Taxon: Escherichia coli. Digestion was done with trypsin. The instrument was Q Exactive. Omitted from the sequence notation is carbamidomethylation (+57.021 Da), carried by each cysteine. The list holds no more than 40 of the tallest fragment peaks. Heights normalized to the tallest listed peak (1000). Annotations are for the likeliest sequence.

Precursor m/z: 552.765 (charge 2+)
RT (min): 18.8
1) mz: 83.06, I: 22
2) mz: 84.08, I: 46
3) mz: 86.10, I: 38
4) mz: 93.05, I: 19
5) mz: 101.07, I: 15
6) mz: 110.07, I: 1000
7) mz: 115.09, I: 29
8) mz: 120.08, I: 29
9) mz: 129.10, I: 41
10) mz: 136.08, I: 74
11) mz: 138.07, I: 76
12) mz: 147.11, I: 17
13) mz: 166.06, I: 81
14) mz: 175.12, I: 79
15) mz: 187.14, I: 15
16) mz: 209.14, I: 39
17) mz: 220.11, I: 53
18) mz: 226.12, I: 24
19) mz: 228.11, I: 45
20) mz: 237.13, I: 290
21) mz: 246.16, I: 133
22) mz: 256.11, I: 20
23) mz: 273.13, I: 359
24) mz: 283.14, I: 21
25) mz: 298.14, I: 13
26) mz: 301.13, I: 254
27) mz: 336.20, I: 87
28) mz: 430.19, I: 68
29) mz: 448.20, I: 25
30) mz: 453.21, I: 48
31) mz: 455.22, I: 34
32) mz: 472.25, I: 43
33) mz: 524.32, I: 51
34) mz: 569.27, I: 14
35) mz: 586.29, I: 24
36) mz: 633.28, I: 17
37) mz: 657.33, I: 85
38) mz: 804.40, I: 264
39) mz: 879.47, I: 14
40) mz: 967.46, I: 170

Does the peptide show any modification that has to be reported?
Nope.

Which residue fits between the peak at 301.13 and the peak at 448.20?
The residue matching the gap of 147.07 is phenylalanine (F), residue mass 147.07.

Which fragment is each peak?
{"imm(H)": 110.07, "a2": 273.13, "y7": 804.40, "b2": 301.13, "y8": 967.46, "y2": 246.16, "y6": 657.33, "y1": 175.12, "imm(Y)": 136.08, "b7^2": 430.19, "y4-17^2": 228.11, "y4": 472.25, "y4-17": 455.22, "imm(F)": 120.08, "b3": 448.20, "y5": 586.29, "b5": 633.28, "y5-17": 569.27, "internal-PEA": 298.14}

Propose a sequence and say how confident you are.
HYFANPEAR (confidence 99%)

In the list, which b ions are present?
b2, b3, b5 and b7.